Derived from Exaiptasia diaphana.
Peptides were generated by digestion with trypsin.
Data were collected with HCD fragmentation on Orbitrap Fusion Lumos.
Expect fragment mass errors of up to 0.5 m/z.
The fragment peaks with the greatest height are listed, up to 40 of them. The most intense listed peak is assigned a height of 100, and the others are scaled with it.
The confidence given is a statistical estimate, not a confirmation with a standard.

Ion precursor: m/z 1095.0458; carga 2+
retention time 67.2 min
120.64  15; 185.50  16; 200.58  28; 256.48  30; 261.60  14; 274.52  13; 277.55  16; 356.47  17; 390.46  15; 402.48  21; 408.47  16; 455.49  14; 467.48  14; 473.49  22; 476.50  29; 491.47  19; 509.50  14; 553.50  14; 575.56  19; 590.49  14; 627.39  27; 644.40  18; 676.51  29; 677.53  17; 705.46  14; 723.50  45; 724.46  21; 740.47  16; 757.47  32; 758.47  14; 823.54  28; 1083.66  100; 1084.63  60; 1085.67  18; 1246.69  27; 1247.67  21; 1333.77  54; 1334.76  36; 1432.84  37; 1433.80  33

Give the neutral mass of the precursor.
Mass (neutral) 2188.077 Da, computed as (m/z − 1.00728) × 2.

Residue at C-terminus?
Lysine (K).

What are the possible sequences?
DSAQAGNIVSYPYFTVDITK
Assignment confidence: 99%

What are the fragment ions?
| m/z | ion |
|---|---|
| 473.49 | b5 |
| 476.50 | y4 |
| 575.56 | y5 |
| 627.39 | b7-NH3 |
| 644.40 | b7 |
| 676.51 | y6 |
| 740.47 | b8-NH3 |
| 757.47 | b8 |
| 758.47 | b8 13C |
| 823.54 | y7 |
| 1083.66 | y9 |
| 1084.63 | y9 13C |
| 1246.69 | y10 |
| 1247.67 | y10 13C |
| 1333.77 | y11 |
| 1334.76 | y11 13C |
| 1432.84 | y12 |
| 1433.80 | y12 13C |

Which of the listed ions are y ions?
y4, y5, y6, y7, y9, y10, y11 and y12.

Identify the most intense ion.
m/z 1083.66 corresponds to y9, i.e. the last 9 residues (PYFTVDITK), charge 1+.

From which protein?
Complement component 1 Q subcomponent-binding protein, mitochondrial (A0A913X2J7), residues 147 to 166.